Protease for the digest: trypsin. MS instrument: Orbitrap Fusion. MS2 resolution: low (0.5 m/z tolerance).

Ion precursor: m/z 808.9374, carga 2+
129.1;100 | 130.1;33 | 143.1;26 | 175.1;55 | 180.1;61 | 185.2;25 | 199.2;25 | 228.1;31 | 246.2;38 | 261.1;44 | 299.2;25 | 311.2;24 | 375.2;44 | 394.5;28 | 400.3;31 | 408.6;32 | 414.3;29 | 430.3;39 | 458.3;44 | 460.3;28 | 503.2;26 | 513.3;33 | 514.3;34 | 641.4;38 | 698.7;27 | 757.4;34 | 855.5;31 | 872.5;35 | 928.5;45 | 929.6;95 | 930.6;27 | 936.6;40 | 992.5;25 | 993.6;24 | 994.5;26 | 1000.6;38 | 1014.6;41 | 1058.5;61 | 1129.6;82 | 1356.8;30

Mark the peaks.
y1 +R 175.1
y2 +A 246.2
y4 +AI 430.3
y7 +TLI 757.4
y8 +D 872.5
y9 +G 929.6
y10 +E 1058.5
y11 +A 1129.6
y13 +NL 1356.8
b2 +LM(ox) 261.1
b3 +N 375.2
y2-H2O 228.1
a4 460.3
y9 iso1 930.6

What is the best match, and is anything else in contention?
LM(ox)NLAEGDTLIAIAR (99%)

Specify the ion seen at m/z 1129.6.
m/z 1129.6 is labelled y11, which refers to the last 11 residues (AEGDTLIAIAR), charge 1+.

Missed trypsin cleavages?
None present.